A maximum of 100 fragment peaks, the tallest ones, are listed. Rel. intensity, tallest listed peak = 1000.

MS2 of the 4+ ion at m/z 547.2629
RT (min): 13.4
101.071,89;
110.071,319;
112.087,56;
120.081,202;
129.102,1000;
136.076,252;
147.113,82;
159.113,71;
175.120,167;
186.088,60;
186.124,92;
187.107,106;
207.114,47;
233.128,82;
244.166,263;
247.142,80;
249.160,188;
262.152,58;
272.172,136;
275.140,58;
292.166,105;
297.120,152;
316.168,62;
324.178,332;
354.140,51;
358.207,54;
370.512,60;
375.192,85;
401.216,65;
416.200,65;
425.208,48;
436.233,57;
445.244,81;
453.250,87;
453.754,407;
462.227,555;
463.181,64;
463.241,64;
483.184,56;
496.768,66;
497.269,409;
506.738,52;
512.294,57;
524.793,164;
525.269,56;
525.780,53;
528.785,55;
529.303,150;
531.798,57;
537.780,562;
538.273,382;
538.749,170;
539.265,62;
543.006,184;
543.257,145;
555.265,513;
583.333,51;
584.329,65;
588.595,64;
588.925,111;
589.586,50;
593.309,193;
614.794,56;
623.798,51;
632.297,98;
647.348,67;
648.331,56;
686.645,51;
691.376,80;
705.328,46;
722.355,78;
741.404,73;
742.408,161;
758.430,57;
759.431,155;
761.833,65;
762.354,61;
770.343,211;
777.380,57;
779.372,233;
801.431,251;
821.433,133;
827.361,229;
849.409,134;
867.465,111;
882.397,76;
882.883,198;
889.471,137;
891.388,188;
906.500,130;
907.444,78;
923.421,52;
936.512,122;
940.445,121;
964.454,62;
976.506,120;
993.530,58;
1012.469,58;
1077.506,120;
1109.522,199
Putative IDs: {"KYIQDEYHPYSDGKSAER": 0.99}
Formula: C96H140N26O33
Monoisotopic mass: 2185.0076 Da
Mass error: +6.8 ppm
Explained intensity: 38%
Backbone bonds with an ion: 13 of 17
Protein: Glycosyl transferase family 2 (Celly_0082, F0RFH5)
Peaks accounted for: 175.12 y1 +R, 462.23 y4 +SAE, 647.35 y6 +GK, 324.18 y6++, 849.41 y8 +SD, 425.21 y8++, 1012.47 y9 +Y, 506.74 y9++, 1109.52 y10 +P, 555.27 y10++, 370.51 y10+++, 623.80 y11++ +H, 416.20 y11+++, 705.33 y12++ +Y, 827.36 y14++ +DE, 891.39 y15++ +Q, 632.30 y16+++ +I, 686.65 y17+++ +Y, 292.17 b2 +KY, 648.33 b5 +IQD, 777.38 b6 +E, 940.45 b7 +Y, 1077.51 b8 +H, 770.34 b12++, 614.79 y11-H2O++, 882.40 y15-H2O++, 882.88 y15-NH3++, 275.14 b2-NH3, 923.42 b7-NH3, 761.83 b12-NH3++, 543.01 prec-NH3++++, 463.18 int. PYSD, 101.07 Q immonium, 110.07 H immonium, 112.09 R-NH3 immonium, 136.08 Y immonium, 543.26 prec-NH3++++ M+1
Apparently also in the isolation window: QGQGEMSLSR (2+, m/z 546.76): 186.09 b2, 262.15 y2, 593.31 y5, 722.36 y6, 779.37 y7, 964.45 y9

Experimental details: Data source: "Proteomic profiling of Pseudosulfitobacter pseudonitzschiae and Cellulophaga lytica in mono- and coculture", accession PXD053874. Organisms in this study: Cellulophaga lytica and Pseudosulfitobacter pseudonitzschiae. Experimental condition: material: cells from agar colonies; medium: RMAR agar (1.2% agar). Digested with trypsin. Acquisition: HCD on Orbitrap Exploris 480.